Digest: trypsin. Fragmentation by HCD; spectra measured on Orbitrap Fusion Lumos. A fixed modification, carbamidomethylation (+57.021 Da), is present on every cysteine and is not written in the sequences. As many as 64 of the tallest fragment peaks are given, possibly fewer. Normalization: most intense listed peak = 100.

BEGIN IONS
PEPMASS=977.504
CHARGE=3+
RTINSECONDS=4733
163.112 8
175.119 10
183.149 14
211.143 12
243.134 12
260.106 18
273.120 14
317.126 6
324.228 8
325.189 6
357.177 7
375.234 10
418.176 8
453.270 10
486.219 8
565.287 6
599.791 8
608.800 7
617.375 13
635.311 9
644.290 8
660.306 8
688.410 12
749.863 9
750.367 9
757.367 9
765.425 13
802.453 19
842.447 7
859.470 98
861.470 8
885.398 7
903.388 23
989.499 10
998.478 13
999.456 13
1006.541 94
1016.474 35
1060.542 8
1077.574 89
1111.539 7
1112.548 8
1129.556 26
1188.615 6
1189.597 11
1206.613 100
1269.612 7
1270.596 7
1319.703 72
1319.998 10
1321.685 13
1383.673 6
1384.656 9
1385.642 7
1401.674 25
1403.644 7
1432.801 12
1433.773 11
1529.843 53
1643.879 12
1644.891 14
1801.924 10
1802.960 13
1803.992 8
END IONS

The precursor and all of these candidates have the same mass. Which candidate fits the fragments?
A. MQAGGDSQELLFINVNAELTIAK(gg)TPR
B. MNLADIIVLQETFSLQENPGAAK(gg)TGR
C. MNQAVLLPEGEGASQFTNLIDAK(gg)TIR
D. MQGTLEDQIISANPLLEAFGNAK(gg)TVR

D. Matched ions (b and y): 2 for A, 1 for B, 1 for C and 22 for D.

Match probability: 0.99
What each peak is: 175.12 is y1, 183.15 is int PL-CO, 211.14 is int PL, 243.13 is int LE, 260.11 is b2, 273.12 is int SAN, 317.13 is b3, 324.23 is int PLL, 325.19 is int NPL, 357.18 is int DQI, 375.23 is y3, 418.18 is b4, 453.27 is int PLLE, 486.22 is int LEDQ, 617.38 is y4, 660.31 is b6, 688.41 is y5, 765.43 is y13^2, 802.45 is y6, 842.45 is y7-NH3, 859.47 is y7, 903.39 is b8, 999.46 is b9-NH3, 1006.54 is y8, 1016.47 is b9, 1060.54 is y9-NH3, 1077.57 is y9, 1111.54 is b10-H2O, 1112.55 is b10-H2O isotope, 1129.56 is b10, 1188.62 is y10-H2O, 1189.60 is y10-NH3, 1206.61 is y10, 1269.61 is b12-H2O, 1270.60 is b12-NH3, 1319.70 is y11, 1383.67 is b13-H2O, 1384.66 is b13-NH3, 1401.67 is b13, 1432.80 is y12, 1529.84 is y13, 1643.88 is y14, 1644.89 is y14 isotope